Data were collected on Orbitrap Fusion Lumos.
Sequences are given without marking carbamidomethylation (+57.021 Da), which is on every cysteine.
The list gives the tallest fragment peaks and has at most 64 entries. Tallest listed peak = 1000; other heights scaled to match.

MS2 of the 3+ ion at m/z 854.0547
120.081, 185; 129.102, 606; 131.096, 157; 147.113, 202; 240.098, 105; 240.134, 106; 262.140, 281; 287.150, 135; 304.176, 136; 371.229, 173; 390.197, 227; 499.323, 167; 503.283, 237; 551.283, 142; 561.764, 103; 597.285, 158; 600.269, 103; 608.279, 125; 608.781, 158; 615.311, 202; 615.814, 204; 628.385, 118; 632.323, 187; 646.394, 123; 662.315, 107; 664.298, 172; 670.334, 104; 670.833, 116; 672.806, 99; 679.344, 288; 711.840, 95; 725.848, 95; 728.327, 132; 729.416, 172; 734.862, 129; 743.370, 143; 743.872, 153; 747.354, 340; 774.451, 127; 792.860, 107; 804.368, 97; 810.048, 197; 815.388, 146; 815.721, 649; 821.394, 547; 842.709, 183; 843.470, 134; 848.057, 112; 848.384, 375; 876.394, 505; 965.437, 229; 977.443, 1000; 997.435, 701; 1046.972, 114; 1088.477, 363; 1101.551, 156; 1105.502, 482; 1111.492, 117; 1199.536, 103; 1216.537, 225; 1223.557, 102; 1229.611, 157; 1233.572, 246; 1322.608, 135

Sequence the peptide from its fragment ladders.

The precursor ion at m/z 854.0547 carries charge 3+, so its neutral mass is 2559.142 Da.

y ions in order from the C-terminus, measured from water plus a proton (19.018):
y1 147.113: +128.095 = K
y2 262.140: +115.027 = D
y3 390.197: +128.057 = Q
y4 503.283: +113.086 = L/I
y5 632.323: +129.040 = E
y6 747.354: +115.031 = D
y7 876.394: +129.040 = E
y8 977.443: +101.049 = T
y9 1105.502: +128.059 = Q
y10 1233.572: +128.070 = Q
Final y -> MH+: 1326.58 = a stretch that the mass alone does not identify

Starting from a proton (1.007), the b series reads from the N-terminus:
b 371.229: +370.222 = a stretch that the mass alone does not identify
b 499.323: +128.094 = K
b 646.394: +147.071 = F
b 774.451: +128.057 = Q
b 1199.536: +425.085 = a stretch that the mass alone does not identify

The complement of y 1233.572 lies 128.05 from b 1199.536: Q

From these steps alone: <gap 370.222>KFQ<gap 425.085>QQQTEDELQDK. Each L may be isoleucine.

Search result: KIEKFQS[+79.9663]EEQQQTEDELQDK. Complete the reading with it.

KIE weighs 370.222, for the gap of 370.222.
S[+79.9663]EE weighs 425.084, for the gap of 425.085.
Peptide mass: 2559.138 Da (calculated).

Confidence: very strong, 99%
Fragment matches: 147.113 is y1; 262.140 is y2; 390.197 is y3; 503.283 is y4; 632.323 is y5; 747.354 is y6; 876.394 is y7; 977.443 is y8; 1105.502 is y9; 1233.572 is y10; 1216.537 is y19^2; 371.229 is b3; 499.323 is b4; 646.394 is b5; 774.451 is b6; 1199.536 is b9; 600.269 is b9^2; 664.298 is b10^2; 728.327 is b11^2; 129.102 is y1-H2O; 1088.477 is y9-NH3; 608.279 is y10-H2O^2; 672.806 is y11-NH3^2; 628.385 is b5-H2O; 843.470 is b7-H3PO4; 1101.551 is b9-H3PO4; 551.283 is b9-H3PO4^2; 1229.611 is b10-H3PO4; 679.344 is b11-H3PO4^2; 743.370 is b12-H3PO4^2; 821.394 is parent-H3PO4^3; 848.057 is parent-H2O^3; 848.384 is parent-NH3^3; 120.081 is imm F; 608.781 is y10-H2O^2+i; 743.872 is b12-H3PO4^2+i